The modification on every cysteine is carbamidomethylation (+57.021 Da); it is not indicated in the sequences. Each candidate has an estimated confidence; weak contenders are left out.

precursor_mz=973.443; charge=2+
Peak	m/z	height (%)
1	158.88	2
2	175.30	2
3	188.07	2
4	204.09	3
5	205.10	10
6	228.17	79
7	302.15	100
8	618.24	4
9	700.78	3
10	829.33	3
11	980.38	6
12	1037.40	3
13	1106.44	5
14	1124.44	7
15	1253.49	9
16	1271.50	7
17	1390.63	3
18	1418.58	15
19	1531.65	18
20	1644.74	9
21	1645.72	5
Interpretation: TYHTCTTDGSFFLIPW, probability 99%
Modifications: only the fixed ones | Molecular formula: C91H124N20O26S | Intensity explained: 63% | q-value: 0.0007 | Precursor neutral mass: 1944.871 Da | Specificity: one end was not made by the enzyme | Residues the ladder does not order: T1-D8
Annotated peaks:
| m/z | ion |
|---|---|
| 205.10 | y1 |
| 302.15 | y2 |
| 700.78 | b12-H2O++ |
| 980.38 | b8 |
| 1037.40 | b9 |
| 1124.44 | b10 |
| 1253.49 | b11-H2O |
| 1271.50 | b11 |
| 1418.58 | b12 |
| 1531.65 | b13 |
| 1644.74 | b14 |

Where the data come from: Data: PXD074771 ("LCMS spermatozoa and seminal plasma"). Sample organism: Equus caballus. Sample conditions: material: spermatozoa (semen pellet). Proteolytic enzyme: trypsin. These are HCD spectra acquired on Q Exactive HF.